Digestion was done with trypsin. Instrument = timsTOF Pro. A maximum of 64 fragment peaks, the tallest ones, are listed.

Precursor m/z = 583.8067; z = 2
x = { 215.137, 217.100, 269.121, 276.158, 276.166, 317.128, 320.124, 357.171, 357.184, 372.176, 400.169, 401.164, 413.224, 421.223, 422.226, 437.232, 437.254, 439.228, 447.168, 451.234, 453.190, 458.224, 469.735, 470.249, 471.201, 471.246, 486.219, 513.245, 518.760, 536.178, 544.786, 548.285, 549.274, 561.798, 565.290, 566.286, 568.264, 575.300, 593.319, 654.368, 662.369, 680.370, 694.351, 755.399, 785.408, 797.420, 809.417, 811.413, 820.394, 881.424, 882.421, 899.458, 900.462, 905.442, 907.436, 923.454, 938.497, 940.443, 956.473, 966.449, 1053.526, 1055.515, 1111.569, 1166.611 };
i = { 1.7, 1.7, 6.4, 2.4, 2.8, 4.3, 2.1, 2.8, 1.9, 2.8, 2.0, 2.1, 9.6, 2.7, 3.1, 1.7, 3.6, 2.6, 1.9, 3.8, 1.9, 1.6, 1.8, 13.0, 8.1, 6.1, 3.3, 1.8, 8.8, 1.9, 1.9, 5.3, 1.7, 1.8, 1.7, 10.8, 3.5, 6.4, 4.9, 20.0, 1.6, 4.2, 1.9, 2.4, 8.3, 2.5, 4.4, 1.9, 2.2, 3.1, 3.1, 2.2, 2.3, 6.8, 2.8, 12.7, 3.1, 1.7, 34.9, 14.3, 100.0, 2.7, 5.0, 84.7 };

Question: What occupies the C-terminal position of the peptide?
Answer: That is arginine (R).

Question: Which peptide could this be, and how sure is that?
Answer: LPGNMAIGHTR, near certain

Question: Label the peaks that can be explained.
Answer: y2 276.17; y3 413.22; y4 470.25; y6 654.37; y7 785.41; y8 899.46; y9 956.47; y10 1053.53; b5 513.25; y8-17 882.42; y9-18(2+) 469.74; y10-17(2+) 518.76; prec-17(2+) 575.30; prec 1166.61; NMA internal 317.13; PGNMA internal 471.20; y8 iso1 900.46

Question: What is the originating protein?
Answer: Amidophosphoribosyltransferase (purF, A0A0H3C8U0), residues 90 to 100.

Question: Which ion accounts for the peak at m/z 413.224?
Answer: Assignment for m/z 413.224: y3, i.e. the last 3 residues (HTR), charge 1+.

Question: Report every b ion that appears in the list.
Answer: b5.